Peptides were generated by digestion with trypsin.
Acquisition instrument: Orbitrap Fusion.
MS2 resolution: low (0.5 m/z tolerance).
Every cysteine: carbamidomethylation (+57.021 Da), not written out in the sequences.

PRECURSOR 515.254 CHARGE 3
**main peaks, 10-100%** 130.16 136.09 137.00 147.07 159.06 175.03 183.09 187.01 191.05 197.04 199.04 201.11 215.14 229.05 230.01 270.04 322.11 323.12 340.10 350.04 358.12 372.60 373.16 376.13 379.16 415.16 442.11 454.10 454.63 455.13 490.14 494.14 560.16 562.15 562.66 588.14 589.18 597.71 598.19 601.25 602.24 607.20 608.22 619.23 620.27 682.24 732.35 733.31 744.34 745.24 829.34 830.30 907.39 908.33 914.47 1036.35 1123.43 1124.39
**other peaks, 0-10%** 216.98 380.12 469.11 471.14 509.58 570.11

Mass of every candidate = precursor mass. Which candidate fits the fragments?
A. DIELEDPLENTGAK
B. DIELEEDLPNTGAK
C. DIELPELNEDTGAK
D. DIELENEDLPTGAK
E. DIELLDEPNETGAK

A

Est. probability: 99%
Peak assignments:
- y(1), 147.07
- a(2), 201.11
- b(2), 229.05
- b(3)-H2O, 340.10
- y(4), 376.13
- y(8) 2+, 415.16
- b(4), 471.14
- y(5), 490.14
- y(6)-H2O, 601.25
- y(6), 619.23
- y(6) 13C, 620.27
- y(7), 732.35
- y(8), 829.34
- b(8)-H2O, 907.39
- b(8)-H2O 13C, 908.33